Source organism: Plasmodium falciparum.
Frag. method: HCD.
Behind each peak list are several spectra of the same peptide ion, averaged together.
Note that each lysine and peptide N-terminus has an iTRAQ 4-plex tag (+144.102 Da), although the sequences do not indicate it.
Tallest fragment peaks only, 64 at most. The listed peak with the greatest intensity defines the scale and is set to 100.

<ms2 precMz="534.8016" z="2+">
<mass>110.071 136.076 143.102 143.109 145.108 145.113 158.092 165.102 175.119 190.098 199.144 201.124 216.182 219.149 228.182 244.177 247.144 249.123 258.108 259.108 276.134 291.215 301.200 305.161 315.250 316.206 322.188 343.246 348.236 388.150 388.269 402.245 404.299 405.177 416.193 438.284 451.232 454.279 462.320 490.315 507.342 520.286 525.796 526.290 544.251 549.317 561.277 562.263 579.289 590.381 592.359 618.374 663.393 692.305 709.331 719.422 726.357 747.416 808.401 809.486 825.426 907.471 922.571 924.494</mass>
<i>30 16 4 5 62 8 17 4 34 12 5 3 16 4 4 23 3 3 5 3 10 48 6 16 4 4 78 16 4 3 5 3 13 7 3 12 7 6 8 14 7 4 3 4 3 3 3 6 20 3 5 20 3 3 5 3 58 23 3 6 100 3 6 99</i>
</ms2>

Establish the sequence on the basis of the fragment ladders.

Precursor m/z 534.8016 at 2+ works out to 1067.589 Da neutral mass.

y ladder (C-terminus first), start = water + proton (19.018):
y1 175.119: +156.101 = R
y2 322.188: +147.069 = F
y3 451.232: +129.044 = E
y4 579.289: +128.057 = Q
y5 726.357: +147.068 = F
y6 825.426: +99.069 = V
Mass difference, last y ion to MH+: 243.17 = V with the terminal +144.10

b ions read from the N-terminal end; the starting point is a proton (1.007):
b1 244.177: +243.170 = V with the terminal +144.10
b2 343.246: +99.069 = V
b3 490.315: +147.069 = F
b4 618.374: +128.059 = Q
b5 747.416: +129.042 = E
Step from the final b ion to the whole peptide (MH+ - H2O): 303.17 = a gap that could be F + R

Peptide match VVFQEFR; calc. mass 1067.589 Da.

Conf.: 99%
Assignments: 145.108 is tag ion, 158.092 is y1-NH3, 175.119 is y1, 216.182 is a1, 219.149 is internal VF-CO, 244.177 is b1, 247.144 is internal VF, 258.108 is internal QE, 276.134 is internal FQ, 305.161 is y2-NH3, 315.250 is a2, 322.188 is y2, 343.246 is b2, 405.177 is internal FQE, 451.232 is y3, 462.320 is a3, 490.315 is b3, 525.796 is p-H2O++, 526.290 is p-NH3++, 561.277 is y4-H2O, 562.263 is y4-NH3, 579.289 is y4, 590.381 is a4, 618.374 is b4, 709.331 is y5-NH3, 719.422 is a5, 726.357 is y5, 747.416 is b5, 808.401 is y6-NH3, 825.426 is y6